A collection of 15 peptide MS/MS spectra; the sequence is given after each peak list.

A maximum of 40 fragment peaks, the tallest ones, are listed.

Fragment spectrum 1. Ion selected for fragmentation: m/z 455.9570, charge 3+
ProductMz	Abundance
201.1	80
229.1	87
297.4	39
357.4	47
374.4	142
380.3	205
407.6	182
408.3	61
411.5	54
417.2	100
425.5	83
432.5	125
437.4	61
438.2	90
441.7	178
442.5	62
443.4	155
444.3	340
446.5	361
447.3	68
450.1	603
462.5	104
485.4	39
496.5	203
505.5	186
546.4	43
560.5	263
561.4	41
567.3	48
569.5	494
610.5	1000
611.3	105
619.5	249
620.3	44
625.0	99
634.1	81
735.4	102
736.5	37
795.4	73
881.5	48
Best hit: VEKKPAAAKPAKK, probability 99%
Molecular formula: C62H112N18O16
Explained intensity: 57%
Bonds covered: 8 of 12
Peak annotations:
- 610.5: b12²⁺
- 450.1: precursor-H2O³⁺
- 569.5: y11²⁺
- 380.3: y11³⁺
- 505.5: y10²⁺
- 407.6: b12³⁺
- 441.7: y9²⁺
- 443.4: y4
- 462.5: b9²⁺
- 625.0: y12-H2O²⁺
- 229.1: b2
- 634.1: y12²⁺
- 201.1: a2
- 795.4: b8
- 881.5: y9
- 546.4: b11²⁺
- 485.4: b4

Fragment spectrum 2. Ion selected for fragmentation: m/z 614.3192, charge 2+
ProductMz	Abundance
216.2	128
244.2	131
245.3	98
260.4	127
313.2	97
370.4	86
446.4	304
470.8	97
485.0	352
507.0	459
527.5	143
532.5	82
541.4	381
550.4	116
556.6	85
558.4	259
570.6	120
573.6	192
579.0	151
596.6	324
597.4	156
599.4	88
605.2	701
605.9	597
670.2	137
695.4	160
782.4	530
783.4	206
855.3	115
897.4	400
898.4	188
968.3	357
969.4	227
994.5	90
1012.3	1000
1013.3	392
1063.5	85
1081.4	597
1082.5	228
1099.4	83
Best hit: SKDDSHNALLK, probability 99%
Molecular formula: C51H86N16O19
Explained intensity: 75%
Bonds covered: 8 of 10
Peak annotations:
- 1012.3: y9
- 605.2: precursor-H2O²⁺
- 1081.4: b10
- 782.4: y7
- 507.0: y9²⁺
- 897.4: y8
- 1013.3: y9 M+1
- 541.4: b10²⁺
- 968.3: b9
- 485.0: b9²⁺
- 446.4: b4
- 558.4: y5
- 1082.5: b10 M+1
- 969.4: b9 M+1
- 783.4: y7 M+1
- 898.4: y8 M+1
- 695.4: y6
- 670.2: b6
- 216.2: b2
- 260.4: y2
- 855.3: b8
- 313.2: b3-H2O
- 994.5: y9-H2O
- 1063.5: b10-H2O

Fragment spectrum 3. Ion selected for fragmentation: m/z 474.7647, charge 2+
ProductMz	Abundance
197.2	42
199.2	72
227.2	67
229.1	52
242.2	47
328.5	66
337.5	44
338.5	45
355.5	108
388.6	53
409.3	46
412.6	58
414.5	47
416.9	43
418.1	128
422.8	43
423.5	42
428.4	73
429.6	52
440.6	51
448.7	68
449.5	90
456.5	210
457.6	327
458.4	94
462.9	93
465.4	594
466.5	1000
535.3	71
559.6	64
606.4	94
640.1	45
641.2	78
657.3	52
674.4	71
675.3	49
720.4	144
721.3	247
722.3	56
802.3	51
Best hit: NNNAFLKK, probability 99%
Molecular formula: C42H69N13O12
Explained intensity: 27%
Bonds covered: 6 of 7
Peak annotations:
- 465.4: precursor-H2O²⁺
- 720.4: y6
- 418.1: y7²⁺
- 606.4: y5
- 535.3: y4
- 674.4: b6
- 657.3: b6-NH3
- 229.1: b2
- 802.3: b7

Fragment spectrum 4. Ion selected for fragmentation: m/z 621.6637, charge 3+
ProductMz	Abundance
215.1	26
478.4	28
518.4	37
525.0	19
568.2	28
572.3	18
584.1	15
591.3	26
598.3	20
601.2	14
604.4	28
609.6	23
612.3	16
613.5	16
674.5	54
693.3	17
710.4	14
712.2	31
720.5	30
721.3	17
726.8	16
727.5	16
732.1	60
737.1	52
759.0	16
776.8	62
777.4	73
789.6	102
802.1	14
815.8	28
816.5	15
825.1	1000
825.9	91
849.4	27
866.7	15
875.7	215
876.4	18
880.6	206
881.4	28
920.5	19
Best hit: LTADDVLSKAEELSFPK, probability 99%
Molecular formula: C83H135N19O29
Explained intensity: 66%
Bonds covered: 12 of 16
Peak annotations:
- 825.1: y15²⁺
- 875.7: y16²⁺
- 789.6: y14²⁺
- 732.1: y13²⁺
- 674.5: y12²⁺
- 737.1: b14²⁺
- 720.5: y6
- 568.2: y10²⁺
- 478.4: y4
- 849.4: y7
- 591.3: y5
- 215.1: b2
- 920.5: y8
- 721.3: y6 M+1

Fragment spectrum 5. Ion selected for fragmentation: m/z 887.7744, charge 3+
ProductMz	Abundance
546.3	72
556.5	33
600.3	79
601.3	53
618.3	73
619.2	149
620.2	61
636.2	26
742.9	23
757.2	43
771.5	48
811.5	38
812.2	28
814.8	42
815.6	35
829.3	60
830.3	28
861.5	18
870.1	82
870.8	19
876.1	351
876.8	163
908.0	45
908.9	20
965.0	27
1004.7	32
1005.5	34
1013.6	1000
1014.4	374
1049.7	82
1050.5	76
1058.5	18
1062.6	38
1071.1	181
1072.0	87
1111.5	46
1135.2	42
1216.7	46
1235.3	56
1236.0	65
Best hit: QTYKDPNWSGPYLGPKPADENKR, probability 99%
Molecular formula: C119H177N33O37
Explained intensity: 49%
Bonds covered: 9 of 22
Peak annotations:
- 1013.6: y18²⁺
- 1071.1: y19²⁺
- 619.2: b5-NH3
- 1049.7: b19-H2O²⁺
- 618.3: b5-H2O
- 546.3: y4
- 620.2: b5-NH3 M+1
- 771.5: y14²⁺
- 1216.7: y21²⁺
- 1111.5: y10
- 1135.2: y20²⁺
- 965.0: y17²⁺
- 636.2: b5
- 742.9: y13²⁺

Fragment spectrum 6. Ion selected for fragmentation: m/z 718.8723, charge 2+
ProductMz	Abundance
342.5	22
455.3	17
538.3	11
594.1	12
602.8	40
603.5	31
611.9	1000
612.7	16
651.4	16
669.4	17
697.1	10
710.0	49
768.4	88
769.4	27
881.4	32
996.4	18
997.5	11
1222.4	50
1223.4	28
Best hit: TLPEDLPTHTGQK, probability 90%
Molecular formula: C62H101N17O22
Explained intensity: 90%
Bonds covered: 3 of 12
Peak annotations:
- 611.9: y11²⁺
- 768.4: y7
- 1222.4: y11
- 710.0: precursor-H2O²⁺
- 602.8: y11-H2O²⁺
- 881.4: y8
- 1223.4: y11 M+1
- 769.4: y7 M+1
- 669.4: b6
- 651.4: b6-H2O

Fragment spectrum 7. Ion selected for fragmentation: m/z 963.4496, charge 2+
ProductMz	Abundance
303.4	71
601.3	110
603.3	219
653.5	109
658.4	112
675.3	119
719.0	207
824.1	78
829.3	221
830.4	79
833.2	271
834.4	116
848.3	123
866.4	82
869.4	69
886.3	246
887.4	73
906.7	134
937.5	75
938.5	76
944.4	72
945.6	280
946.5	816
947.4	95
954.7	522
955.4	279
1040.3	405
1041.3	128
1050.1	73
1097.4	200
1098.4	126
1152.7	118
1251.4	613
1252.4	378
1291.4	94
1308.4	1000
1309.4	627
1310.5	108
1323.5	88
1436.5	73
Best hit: NFNNKGPGGPGGPEGNEQR, probability 99%
Molecular formula: C79H120N28O29
Explained intensity: 66%
Bonds covered: 7 of 18
Peak annotations:
- 1308.4: y14
- 1309.4: y14 M+1
- 1251.4: y13
- 954.7: precursor-H2O²⁺
- 1040.3: y10
- 1252.4: y13 M+1
- 833.2: y17²⁺
- 886.3: y8 or b9
- 829.3: y7 or b8
- 603.3: y5
- 719.0: y15²⁺
- 1097.4: y11 or b12
- 906.7: y18²⁺
- 1041.3: y10 M+1
- 675.3: b6
- 658.4: b6-NH3
- 601.3: b5-NH3
- 1291.4: y14-NH3
- 1323.5: b14
- 1436.5: y15

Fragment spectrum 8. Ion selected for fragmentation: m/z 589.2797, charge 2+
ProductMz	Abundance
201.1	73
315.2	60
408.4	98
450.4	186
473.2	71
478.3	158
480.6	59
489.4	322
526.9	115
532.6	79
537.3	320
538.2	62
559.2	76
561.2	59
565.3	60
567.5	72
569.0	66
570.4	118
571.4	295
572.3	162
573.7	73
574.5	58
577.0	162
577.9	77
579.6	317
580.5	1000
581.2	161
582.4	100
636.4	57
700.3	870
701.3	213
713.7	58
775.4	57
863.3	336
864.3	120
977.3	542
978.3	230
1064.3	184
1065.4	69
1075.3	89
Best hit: LSNYYENFK, probability 99%
Molecular formula: C55H76N12O17
Explained intensity: 65%
Bonds covered: 6 of 8
Peak annotations:
- 580.5: precursor-H2O²⁺
- 700.3: y5
- 977.3: y7
- 863.3: y6
- 489.4: y7²⁺
- 537.3: y4
- 978.3: y7 M+1
- 701.3: y5 M+1
- 1064.3: y8
- 478.3: b4
- 864.3: y6 M+1
- 408.4: y3
- 532.6: y8²⁺
- 201.1: b2
- 1065.4: y8 M+1
- 538.2: y4 M+1
- 315.2: b3

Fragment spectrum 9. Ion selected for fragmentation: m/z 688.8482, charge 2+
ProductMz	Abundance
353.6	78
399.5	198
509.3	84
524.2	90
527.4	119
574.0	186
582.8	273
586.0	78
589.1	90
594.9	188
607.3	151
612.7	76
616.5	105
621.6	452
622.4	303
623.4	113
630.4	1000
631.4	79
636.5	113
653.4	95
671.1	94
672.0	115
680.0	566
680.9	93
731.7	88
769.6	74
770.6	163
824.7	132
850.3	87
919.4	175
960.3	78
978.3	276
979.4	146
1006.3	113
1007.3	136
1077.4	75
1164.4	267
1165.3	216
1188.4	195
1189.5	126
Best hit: VISASC(+45.99)ENKPLAV, probability 99%
Molecular formula: C58H101N15O19S2
Explained intensity: 62%
Bonds covered: 8 of 12
Peak annotations:
- 630.4: b12²⁺ or y12-H2O²⁺
- 680.0: precursor-H2O²⁺
- 978.3: b9
- 582.8: y11²⁺
- 1164.4: y11
- 1165.3: y11 M+1
- 1188.4: b11
- 594.9: b11²⁺
- 919.4: y8
- 770.6: y7
- 607.3: b6
- 979.4: b9 M+1
- 1189.5: b11 M+1
- 527.4: y5
- 1006.3: y9
- 589.1: b6-H2O
- 850.3: b8
- 509.3: y5-H2O
- 960.3: b9-H2O
- 1077.4: y10

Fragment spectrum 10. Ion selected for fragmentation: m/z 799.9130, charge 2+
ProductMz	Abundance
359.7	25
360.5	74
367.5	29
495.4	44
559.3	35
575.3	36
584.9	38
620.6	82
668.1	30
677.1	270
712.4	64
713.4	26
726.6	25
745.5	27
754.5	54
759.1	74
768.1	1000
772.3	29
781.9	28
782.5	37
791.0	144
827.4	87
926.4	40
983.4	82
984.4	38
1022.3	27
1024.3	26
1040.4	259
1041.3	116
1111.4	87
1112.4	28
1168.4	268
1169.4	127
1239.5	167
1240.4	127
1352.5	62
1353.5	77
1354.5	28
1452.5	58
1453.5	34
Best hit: M(+15.99)VLAGAGGVDHSEIVK, probability 99%
Molecular formula: C68H115N19O23S
Explained intensity: 61%
Bonds covered: 12 of 15
Peak annotations:
- 677.1: y14²⁺ or b14²⁺
- 1168.4: y12
- 1040.4: y10
- 1239.5: y13
- 791.0: precursor-H2O²⁺
- 1169.4: y12 M+1
- 1240.4: b13
- 1041.3: y10 M+1
- 1111.4: y11 or b12
- 827.4: y7
- 983.4: y9
- 620.6: y13²⁺ or b13²⁺
- 1353.5: b14
- 712.4: y6
- 1352.5: y14
- 1452.5: b15
- 926.4: y8
- 984.4: y9 M+1
- 575.3: y5
- 559.3: b6
- 1453.5: b15 M+1
- 772.3: b9
- 1354.5: b14 M+1
- 1022.3: y10-H2O
- 713.4: y6 M+1
- 1024.3: b11

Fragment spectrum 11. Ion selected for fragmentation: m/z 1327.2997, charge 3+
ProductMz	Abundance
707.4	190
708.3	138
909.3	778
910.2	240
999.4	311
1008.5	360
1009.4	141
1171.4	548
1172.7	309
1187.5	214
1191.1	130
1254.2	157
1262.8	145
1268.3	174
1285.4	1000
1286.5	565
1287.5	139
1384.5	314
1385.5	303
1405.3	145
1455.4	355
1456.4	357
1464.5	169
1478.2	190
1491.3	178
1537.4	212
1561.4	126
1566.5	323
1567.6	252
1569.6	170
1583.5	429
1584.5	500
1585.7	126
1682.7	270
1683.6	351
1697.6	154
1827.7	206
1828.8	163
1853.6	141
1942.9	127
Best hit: VENKDWAGVTSGGYSYIDANGLVQAVNYVSDDVNGFR, probability 90%
Molecular formula: C175H259N47O60
Explained intensity: 78%
Bonds covered: 15 of 36
Peak annotations:
- 1285.4: y11
- 909.3: y8
- 1286.5: y11 M+1
- 1171.4: y10
- 1584.5: y14 M+1
- 1583.5: y14
- 1008.5: y9
- 1456.4: y13 M+1
- 1455.4: y13
- 1384.5: y12
- 999.4: b9
- 1385.5: y12 M+1
- 1682.7: y15
- 910.2: y8 M+1
- 1187.5: b11
- 1827.7: b17
- 707.4: y6
- 1491.3: y28²⁺
- 1268.3: y11-NH3
- 1569.6: y30²⁺
- 1464.5: b14
- 1828.8: b17 M+1
- 1254.2: b24-H2O²⁺
- 1697.6: y32²⁺ or b16-NH3
- 1405.3: b27²⁺
- 1262.8: b24²⁺
- 1009.4: y9 M+1
- 1942.9: b18

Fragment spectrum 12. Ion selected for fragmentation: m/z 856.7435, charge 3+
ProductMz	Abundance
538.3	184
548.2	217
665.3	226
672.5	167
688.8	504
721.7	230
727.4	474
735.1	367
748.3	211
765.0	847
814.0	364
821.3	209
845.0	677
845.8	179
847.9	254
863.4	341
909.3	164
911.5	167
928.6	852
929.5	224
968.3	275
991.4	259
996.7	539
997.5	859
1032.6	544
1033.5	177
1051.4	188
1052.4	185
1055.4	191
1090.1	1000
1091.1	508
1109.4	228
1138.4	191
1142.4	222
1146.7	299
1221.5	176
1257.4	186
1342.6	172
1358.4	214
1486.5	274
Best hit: EFIDAHDVSIVGFFKDAESENAK, probability 99%
Molecular formula: C115H170N28O39
Explained intensity: 58%
Bonds covered: 14 of 22
Peak annotations:
- 1090.1: y20²⁺
- 928.6: y17²⁺
- 765.0: y21³⁺
- 1032.6: y19²⁺
- 996.7: y18²⁺
- 688.8: y19³⁺
- 727.4: y20³⁺
- 814.0: y22³⁺
- 863.4: y8
- 1146.7: y21²⁺
- 991.4: y9
- 721.7: y13²⁺
- 1109.4: b10-H2O
- 665.3: y18³⁺
- 548.2: y5
- 748.3: y7
- 821.3: y15²⁺
- 1138.4: y10
- 1342.6: y12
- 909.3: b8-H2O

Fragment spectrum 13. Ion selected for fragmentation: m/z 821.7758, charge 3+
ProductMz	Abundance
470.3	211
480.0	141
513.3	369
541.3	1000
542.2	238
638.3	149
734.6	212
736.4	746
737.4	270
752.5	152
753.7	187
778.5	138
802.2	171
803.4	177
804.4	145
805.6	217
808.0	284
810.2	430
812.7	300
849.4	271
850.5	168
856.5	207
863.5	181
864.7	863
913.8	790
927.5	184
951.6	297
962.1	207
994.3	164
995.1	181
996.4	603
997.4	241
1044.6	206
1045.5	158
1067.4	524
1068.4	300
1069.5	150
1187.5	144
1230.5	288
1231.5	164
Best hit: RGGAQAPPKLEQYAFIPYVTEK, probability 90%
Molecular formula: C114H175N29O32
Explained intensity: 63%
Bonds covered: 9 of 21
Peak annotations:
- 541.3: b6
- 864.7: b16²⁺ or y14²⁺
- 913.8: y15²⁺
- 736.4: y6
- 996.4: y8
- 1067.4: y9
- 1068.4: y9 M+1
- 1230.5: y10
- 808.0: b15²⁺
- 849.4: y7
- 737.4: y6 M+1
- 542.2: b6 M+1
- 734.6: b14²⁺
- 470.3: b5
- 962.1: y16²⁺
- 863.5: b9
- 850.5: y7 M+1
- 1231.5: y10 M+1
- 638.3: b7

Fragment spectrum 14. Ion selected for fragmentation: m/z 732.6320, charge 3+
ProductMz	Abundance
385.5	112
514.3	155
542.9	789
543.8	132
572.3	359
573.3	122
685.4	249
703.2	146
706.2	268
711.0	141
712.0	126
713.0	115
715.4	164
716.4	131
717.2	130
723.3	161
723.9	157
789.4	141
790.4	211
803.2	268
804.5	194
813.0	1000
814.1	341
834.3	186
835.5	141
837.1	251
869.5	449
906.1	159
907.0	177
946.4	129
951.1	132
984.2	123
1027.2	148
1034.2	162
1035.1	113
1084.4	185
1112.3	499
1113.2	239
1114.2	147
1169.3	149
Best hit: RLDSVNC(+45.99)C(+45.99)EGPDKDIYC(+45.99)K, probability 90%
Molecular formula: C87H142N24O30S6
Explained intensity: 54%
Bonds covered: 8 of 17
Peak annotations:
- 813.0: b14²⁺ or y13²⁺
- 542.9: y9²⁺
- 1112.3: b9
- 869.5: b15²⁺
- 572.3: y4
- 685.4: b6
- 1113.2: b9 M+1
- 834.3: b7
- 1084.4: y9
- 906.1: y15²⁺
- 514.3: y8²⁺
- 1169.3: b10
- 1027.2: y8
- 951.1: b16²⁺
- 573.3: y4 M+1

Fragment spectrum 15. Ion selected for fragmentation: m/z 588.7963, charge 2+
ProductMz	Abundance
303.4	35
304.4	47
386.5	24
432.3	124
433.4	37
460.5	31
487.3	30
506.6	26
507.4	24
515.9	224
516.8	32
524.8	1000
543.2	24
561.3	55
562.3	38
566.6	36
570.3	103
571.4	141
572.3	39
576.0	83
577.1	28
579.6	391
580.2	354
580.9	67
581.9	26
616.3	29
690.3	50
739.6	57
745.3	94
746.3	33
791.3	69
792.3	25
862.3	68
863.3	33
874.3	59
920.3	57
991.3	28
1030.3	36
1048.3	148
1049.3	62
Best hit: KGEATEEERK, probability 99%
Molecular formula: C47H81N15O20
Explained intensity: 66%
Bonds covered: 8 of 9
Peak annotations:
- 524.8: y9²⁺
- 579.6: precursor-H2O²⁺
- 515.9: b9²⁺ or y9-H2O²⁺
- 1048.3: y9
- 432.3: y3
- 745.3: b7
- 791.3: y6
- 862.3: y7
- 1049.3: y9 M+1
- 874.3: b8
- 561.3: y4
- 690.3: y5
- 433.4: y3 M+1
- 863.3: y7 M+1
- 746.3: b7 M+1
- 616.3: b6
- 991.3: y8
- 792.3: y6 M+1
- 543.2: y4-H2O

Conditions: Sample origin: Bemisia tabaci. Adults ground in liquid nitrogen, TCA-acetone precipitation, urea solubilisation, DTT reduction, MMTS blocking, trypsin digestion, SPE desalting; nanoLC C18 on LTQ Orbitrap Velos, top-10 DDA, triplicate injections with blanks. Sample conditions: material: whole adult insects; medium: cotton seedlings. The protease here was trypsin. Analysis was carried out on LTQ Orbitrap Velos. Fragments were measured at unit resolution, so match them within 0.5 m/z.